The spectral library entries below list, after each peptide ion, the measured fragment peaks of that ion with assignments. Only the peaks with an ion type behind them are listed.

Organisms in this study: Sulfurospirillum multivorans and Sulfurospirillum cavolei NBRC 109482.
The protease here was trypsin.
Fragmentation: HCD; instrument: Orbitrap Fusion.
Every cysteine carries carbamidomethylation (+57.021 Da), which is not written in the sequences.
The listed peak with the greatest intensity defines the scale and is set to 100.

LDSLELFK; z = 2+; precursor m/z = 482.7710
120.08 : 16 Imm-F
129.10 : 24 y1-H2O
130.09 : 11 y1-NH3
147.11 : 23 y1
201.12 : 65 a2
215.14 : 9 internal-LE-CO
229.12 : 42 b2
243.13 : 14 internal-LE
276.17 : 6 y2-H2O
294.18 : 46 y2
298.14 : 14 b3-H2O
316.15 : 12 b3
330.17 : 30 internal-SLE
356.22 : 6 internal-LEL
407.27 : 28 y3
443.25 : 15 internal-SLEL
445.19 : 24 internal-DSLE
518.30 : 7 y4-H2O
536.31 : 26 y4
540.27 : 7 b5-H2O
558.28 : 10 b5
649.39 : 15 y5
736.42 : 98 y6
833.44 : 21 y7-H2O
851.45 : 100 y7
Estimated confidence: 0.99

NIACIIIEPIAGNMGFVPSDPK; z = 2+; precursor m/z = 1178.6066
200.14 : 16 a2
228.13 : 34 b2
232.07 : 12 internal-AC
244.17 : 43 y2
274.12 : 8 internal-CI
299.17 : 26 b3
345.16 : 24 internal-IAC
387.21 : 11 internal-CII
458.24 : 19 internal-IACI
459.20 : 44 b4
543.28 : 100 y5
544.29 : 11 a5
555.26 : 13 b5-NH3
572.29 : 50 b5
642.35 : 14 y6
657.38 : 11 a6
668.34 : 18 b6-NH3
685.37 : 50 b6
798.45 : 16 b7
846.44 : 10 y8
927.50 : 13 b8
1148.54 : 14 y11
1219.57 : 11 y12
1429.72 : 70 y14
1558.76 : 18 y15
1671.84 : 18 y16
1784.93 : 8 y17
Estimated confidence: 0.99

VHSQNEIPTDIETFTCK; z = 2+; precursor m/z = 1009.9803
110.07 : 9 Imm-H
147.11 : 5 y1
209.14 : 11 a2
225.10 : 4 internal-HS
237.13 : 80 b2
306.16 : 6 b3-H2O
307.14 : 15 y2
314.13 : 4 internal-PTD
324.17 : 18 b3
408.19 : 18 y3
434.21 : 5 b4-H2O
452.23 : 7 b4
459.18 : 8 internal-SQNE
555.26 : 10 y4
566.27 : 8 b5
656.31 : 18 y5
677.30 : 5 b6-H2O
678.28 : 8 b6-NH3
695.31 : 36 b6
780.40 : 12 a7
785.35 : 12 y6
790.39 : 9 b7-H2O
791.37 : 8 b7-NH3
808.40 : 62 b7
898.44 : 12 y7
951.44 : 5 y16-H2O 2+
960.44 : 12 y16 2+
1000.97 : 12 parent-H2O 2+
1013.46 : 5 y8
1193.55 : 6 y10-H2O
1211.56 : 100 y10
1324.65 : 13 y11
1453.69 : 5 y12
1567.73 : 7 y13
1782.82 : 12 y15
Estimated confidence: 0.99

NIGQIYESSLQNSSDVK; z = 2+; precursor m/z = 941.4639
136.08 : 5 Imm-Y
147.11 : 9 y1
186.09 : 35 internal-GQ
200.14 : 100 a2
228.13 : 78 b2
246.18 : 13 y2
285.16 : 16 b3
293.11 : 5 internal-YE
299.17 : 28 internal-IGQ
361.21 : 5 y3
385.22 : 5 a4
396.19 : 11 b4-NH3
413.21 : 50 b4
448.24 : 9 y4
498.30 : 10 a5
509.27 : 11 b5-NH3
526.30 : 21 b5
535.27 : 14 y5
649.32 : 25 y6
672.34 : 5 b6-NH3
689.36 : 5 b6
760.35 : 9 y7-NH3
777.38 : 19 y7
890.46 : 14 y8
977.49 : 25 y9
1064.52 : 52 y10
1175.56 : 6 y11-H2O
1193.57 : 40 y11
1339.61 : 5 y12-NH3
1356.63 : 81 y12
1469.71 : 24 y13
1654.79 : 13 y15
Estimated confidence: 0.99